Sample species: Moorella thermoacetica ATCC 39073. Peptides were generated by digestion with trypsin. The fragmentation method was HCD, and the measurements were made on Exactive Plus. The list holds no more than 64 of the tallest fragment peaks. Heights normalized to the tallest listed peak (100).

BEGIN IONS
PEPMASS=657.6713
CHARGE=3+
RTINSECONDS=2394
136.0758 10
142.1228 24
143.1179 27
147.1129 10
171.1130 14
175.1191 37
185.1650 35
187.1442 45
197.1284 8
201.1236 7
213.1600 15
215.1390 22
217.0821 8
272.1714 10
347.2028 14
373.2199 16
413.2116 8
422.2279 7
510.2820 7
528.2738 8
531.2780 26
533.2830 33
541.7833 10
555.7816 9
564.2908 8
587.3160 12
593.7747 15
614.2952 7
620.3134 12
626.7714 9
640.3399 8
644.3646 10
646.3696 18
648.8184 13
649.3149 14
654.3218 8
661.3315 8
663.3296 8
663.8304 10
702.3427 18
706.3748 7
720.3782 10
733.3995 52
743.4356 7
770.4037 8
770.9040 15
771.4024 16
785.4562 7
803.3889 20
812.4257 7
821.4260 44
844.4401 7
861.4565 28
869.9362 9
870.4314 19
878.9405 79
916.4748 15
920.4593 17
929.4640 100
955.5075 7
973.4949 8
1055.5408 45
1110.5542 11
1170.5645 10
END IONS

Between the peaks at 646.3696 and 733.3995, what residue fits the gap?
Delta = 87.0299; match: serine (S) (residue mass 87.0320).

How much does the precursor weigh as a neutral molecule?
Multiplying (m/z − 1.00728) by 3 gives a neutral mass of 1969.992 Da.

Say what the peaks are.
175.12 is y1; 347.20 is y3; 533.28 is y4; 646.37 is y5; 733.40 is y6; 861.46 is y7; 1055.54 is y9; 528.27 is y9^2+; 1170.56 is y10; 663.83 is y11^2+; 720.38 is y12^2+; 770.90 is y13^2+; 821.43 is y14^2+; 878.94 is y15^2+; 929.46 is y16^2+; 215.14 is b2; 916.47 is b8; 973.49 is b9; 1110.55 is b10; 555.78 is b10^2+; 663.33 is b12^2+; 422.23 is y7-H2O^2+; 812.43 is y14-H2O^2+; 869.94 is y15-H2O^2+; 870.43 is y15-NH3^2+; 920.46 is y16-H2O^2+; 197.13 is b2-H2O; 654.32 is b12-H2O^2+; 187.14 is a2; 201.12 is int(SL); 217.08 is int(TD); 771.40 is y13^2+ iso1

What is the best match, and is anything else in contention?
ITDTTLRDGHQSLWATR
Certainty: 99%